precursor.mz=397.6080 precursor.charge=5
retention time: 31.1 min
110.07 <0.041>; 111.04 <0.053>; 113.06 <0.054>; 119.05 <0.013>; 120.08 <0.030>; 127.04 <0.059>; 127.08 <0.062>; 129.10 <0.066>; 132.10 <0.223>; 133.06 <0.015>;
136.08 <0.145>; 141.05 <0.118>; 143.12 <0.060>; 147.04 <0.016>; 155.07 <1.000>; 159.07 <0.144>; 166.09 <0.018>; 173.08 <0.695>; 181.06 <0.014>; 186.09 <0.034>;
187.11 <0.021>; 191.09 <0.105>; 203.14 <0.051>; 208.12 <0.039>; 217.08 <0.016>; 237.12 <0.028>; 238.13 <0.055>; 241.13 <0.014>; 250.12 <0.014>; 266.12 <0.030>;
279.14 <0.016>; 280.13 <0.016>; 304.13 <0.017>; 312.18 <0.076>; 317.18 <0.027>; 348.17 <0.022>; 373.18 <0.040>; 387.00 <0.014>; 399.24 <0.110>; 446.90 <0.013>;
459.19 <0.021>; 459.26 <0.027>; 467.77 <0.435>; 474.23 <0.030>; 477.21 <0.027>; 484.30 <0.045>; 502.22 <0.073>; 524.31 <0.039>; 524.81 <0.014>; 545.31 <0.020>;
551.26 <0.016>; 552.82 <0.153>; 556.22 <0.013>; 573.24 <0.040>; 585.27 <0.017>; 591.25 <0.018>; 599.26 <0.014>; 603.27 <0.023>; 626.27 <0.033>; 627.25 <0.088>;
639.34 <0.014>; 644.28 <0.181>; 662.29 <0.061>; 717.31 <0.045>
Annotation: [(110.07, "imm(H)"), (136.08, "imm(Y)"), (241.13, "b2-NH3"), (312.18, "y8 3+"), (373.18, "b3"), (459.26, "y8-NH3 2+"), (467.77, "y8 2+"), (474.23, "a4"), (502.22, "b4"), (524.31, "y9 2+"), (552.82, "y10 2+"), (585.27, "b5-H2O"), (603.27, "b5"), (717.31, "b6")]
First choice: TRDETNYGIPQRALRGH (confidence 0.90)
Modified residues: none
Mass error: +0.1 ppm
Share of listed intensity explained: 23%
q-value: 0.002
Protein: Small ribosomal subunit protein RACK1 (RACK1, P63244)
Position in protein: 46-62
Taxon: Homo sapiens
Neutral mass: 1983.004 Da
Stretches of unproven order: T1-D3, P10-H17

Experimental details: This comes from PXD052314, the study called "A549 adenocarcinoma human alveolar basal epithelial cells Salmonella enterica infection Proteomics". Species listed for the study: Escherichia coli and Homo sapiens. Take into account that no protease digestion was applied to these peptides. Spectra were recorded on Orbitrap Exploris 480 using HCD fragmentation.